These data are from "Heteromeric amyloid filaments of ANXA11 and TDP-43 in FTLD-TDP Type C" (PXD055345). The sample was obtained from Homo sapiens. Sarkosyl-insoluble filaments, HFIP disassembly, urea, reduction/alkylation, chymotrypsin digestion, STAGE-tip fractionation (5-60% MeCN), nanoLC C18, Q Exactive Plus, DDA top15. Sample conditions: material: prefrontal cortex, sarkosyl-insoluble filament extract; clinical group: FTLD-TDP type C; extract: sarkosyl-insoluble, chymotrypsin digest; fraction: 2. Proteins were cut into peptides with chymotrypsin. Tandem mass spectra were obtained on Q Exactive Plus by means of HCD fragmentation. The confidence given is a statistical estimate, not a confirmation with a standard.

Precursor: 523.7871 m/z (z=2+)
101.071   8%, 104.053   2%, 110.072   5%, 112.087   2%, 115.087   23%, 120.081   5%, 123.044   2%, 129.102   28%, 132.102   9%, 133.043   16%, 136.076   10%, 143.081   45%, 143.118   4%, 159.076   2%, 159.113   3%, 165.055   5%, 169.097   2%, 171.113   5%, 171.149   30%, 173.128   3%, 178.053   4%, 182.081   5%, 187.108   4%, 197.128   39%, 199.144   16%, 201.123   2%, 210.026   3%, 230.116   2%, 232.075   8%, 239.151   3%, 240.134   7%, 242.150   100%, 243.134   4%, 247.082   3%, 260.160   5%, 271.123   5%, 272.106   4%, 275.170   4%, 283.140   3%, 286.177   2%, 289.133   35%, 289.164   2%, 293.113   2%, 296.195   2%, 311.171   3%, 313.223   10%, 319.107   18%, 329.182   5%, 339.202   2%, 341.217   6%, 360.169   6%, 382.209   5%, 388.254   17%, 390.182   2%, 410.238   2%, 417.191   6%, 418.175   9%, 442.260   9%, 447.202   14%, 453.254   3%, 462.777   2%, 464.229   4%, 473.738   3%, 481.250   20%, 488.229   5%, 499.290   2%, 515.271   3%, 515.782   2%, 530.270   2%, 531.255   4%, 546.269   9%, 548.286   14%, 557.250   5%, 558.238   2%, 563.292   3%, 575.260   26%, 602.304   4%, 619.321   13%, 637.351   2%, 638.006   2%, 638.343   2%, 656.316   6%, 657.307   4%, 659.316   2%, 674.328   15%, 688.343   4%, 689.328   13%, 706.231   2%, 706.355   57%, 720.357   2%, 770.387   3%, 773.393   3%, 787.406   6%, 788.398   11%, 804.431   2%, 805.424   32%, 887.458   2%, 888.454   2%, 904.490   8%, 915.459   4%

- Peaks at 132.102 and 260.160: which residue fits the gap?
  A gap of 128.058 fits glutamine (Q), residue mass 128.059.

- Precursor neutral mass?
  In daltons, 1045.560, from (m/z − 1.00728) × 2.

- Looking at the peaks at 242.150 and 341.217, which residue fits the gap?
  The gap equals 99.067 and corresponds to valine (V), which has a residue mass of 99.068.

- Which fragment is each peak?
  132.102	y1 +L
260.160	y2 +Q
388.254	y3 +K
548.286	y4 +C(cam)
619.321	y5 +A
706.355	y6 +S
805.424	y7 +V
904.490	y8 +V
143.081	b2 +AA
242.150	b3 +V
341.217	b4 +V
499.290	b6 +SA
659.316	b7 +C(cam)
787.406	b8 +K
915.459	b9 +Q
243.134	y2-NH3
530.270	y4-H2O
531.255	y4-NH3
688.343	y6-H2O
689.328	y6-NH3
788.398	y7-NH3
887.458	y8-NH3
410.238	b5-H2O
770.387	b8-NH3
115.087	a2
313.223	a4
515.271	precursor-NH3 2+
143.118	internal AV-CO
159.076	internal SA
159.113	internal VS-CO
169.097	internal VS-H2O
171.113	internal AV
171.149	internal VV-CO
187.108	internal VS
199.144	internal VV
232.075	internal AC(cam)
286.177	internal VVS
289.133	internal C(cam)K
319.107	internal SAC(cam)
360.169	internal AC(cam)K
417.191	internal C(cam)KQ
418.175	internal VSAC(cam)
447.202	internal SAC(cam)K
488.229	internal AC(cam)KQ
101.071	imm(Q)
133.043	imm(C(cam))

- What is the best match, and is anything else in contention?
  AAVVSAC(cam)KQL (high)

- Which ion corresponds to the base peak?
  m/z 242.150 is due to b3, that is, the first 3 residues (AAV), charge 1+.

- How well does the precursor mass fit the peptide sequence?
  The calculated m/z comes out at 523.7868, for an error of +0.6 ppm.